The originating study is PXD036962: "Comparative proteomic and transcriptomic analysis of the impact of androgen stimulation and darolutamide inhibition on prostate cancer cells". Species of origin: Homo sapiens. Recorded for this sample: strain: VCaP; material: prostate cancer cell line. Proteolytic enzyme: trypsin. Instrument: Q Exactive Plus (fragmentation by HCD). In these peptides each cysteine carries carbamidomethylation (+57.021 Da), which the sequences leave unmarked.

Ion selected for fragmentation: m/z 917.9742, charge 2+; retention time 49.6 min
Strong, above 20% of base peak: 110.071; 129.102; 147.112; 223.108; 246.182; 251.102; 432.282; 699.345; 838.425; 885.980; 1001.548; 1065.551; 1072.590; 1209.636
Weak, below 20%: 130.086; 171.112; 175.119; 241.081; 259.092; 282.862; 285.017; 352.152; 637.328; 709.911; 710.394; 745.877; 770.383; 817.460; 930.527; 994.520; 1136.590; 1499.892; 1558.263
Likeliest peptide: SYTPLHAAASSGM[Oxidation]ISVVK, probability 0.99
Modifications: oxidation on M13; Chemical formula: C80H131N21O26S; Bonds covered: 9 of 17; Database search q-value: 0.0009; Protein's organism: Homo sapiens; Neutral mass: 1833.934 Da; Stretches of unproven order: S1-Y2, P4-L5, A9-I14, S15-V16
Peak annotations: imm. H at 110.071; y1-H2O at 129.102; y1-NH3 at 130.086; y1 at 147.112; a2 at 223.108; y2 at 246.182; b2 at 251.102; b3 at 352.152; y4 at 432.282; y13++ at 637.328; b6 at 699.345; b7 at 770.383; y10-CH4SO at 930.527; y10 at 994.520; y11 at 1065.551; y12-CH4SO at 1072.590; y12 at 1136.590